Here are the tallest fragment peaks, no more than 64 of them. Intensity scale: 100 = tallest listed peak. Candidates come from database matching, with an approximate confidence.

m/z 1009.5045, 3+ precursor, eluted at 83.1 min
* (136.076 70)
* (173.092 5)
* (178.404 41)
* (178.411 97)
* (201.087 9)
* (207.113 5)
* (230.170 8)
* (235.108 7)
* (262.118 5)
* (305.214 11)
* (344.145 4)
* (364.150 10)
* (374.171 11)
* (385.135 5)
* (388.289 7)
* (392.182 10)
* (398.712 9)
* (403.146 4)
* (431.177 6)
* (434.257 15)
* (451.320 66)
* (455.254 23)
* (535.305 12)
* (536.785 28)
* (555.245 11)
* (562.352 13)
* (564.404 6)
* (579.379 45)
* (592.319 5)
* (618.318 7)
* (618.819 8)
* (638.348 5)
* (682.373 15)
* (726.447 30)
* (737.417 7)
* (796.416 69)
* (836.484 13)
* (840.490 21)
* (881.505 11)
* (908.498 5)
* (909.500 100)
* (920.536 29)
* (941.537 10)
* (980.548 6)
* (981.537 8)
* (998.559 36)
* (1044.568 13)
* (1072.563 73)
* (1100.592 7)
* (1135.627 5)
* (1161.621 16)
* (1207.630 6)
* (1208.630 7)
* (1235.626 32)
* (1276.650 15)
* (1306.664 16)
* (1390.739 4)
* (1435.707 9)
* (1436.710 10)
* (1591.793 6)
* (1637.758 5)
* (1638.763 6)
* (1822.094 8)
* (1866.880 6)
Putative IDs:
1. [TMTpro]-ETFNLYYAESDLDYGTNFQK[TMTpro] (secure)
Chemical formula: C126[13C]14H202N26[15N]4O44; Calculated monoisotopic mass: 3025.4842 Da; Precursor mass error: +2.5 ppm; Bonds covered: 18 of 19; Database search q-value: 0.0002; Source protein: Ephrin type-A receptor 2 (EPHA2, P29317)
Peak assignments:
136.076: imm Y
173.092: int(AE-CO)
201.087: int(AE)
207.113: int(YA-CO)
235.108: int(YA)
262.118: int(FN)
305.214: whole tag
344.145: int(DLD)
364.150: int(YAE)
392.182: int(LDY)
403.146: int(AESD)
431.177: int(SDLD)
434.257: b(1)
451.320: y(1)
535.305: b(2)
562.352: y(2)-NH3
579.379: y(2)
682.373: b(3)
726.447: y(3)
796.416: b(4)
840.490: y(4)
881.505: a(5)
909.500: b(5)
941.537: y(5)
980.548: y(6)-H2O
981.537: y(6)-NH3
998.559: y(6)
1044.568: a(6)
1072.563: b(6)
1161.621: y(7)
1207.630: a(7)
1208.630: a(7) M+1
1235.626: b(7)
1276.650: y(8)
1306.664: b(8)
1435.707: b(9)
1436.710: b(9) M+1
1591.793: y(11)
1637.758: b(11)
1638.763: b(11) M+1

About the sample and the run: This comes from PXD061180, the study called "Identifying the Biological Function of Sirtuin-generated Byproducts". The biological source of the sample is Homo sapiens. Conditions of this sample: strain: HCT116; material: cell lysate; extract: soluble fraction after 48-58 °C heat gradient; multiplexed treatments: water control, O-acetyl-ADP-ribose, ADP-ribose, nicotinamide, NAD, AMP (1 mM each). The protein sample was treated with trypsin for digestion. The spectra come from Orbitrap Fusion Lumos, and fragmentation was by HCD.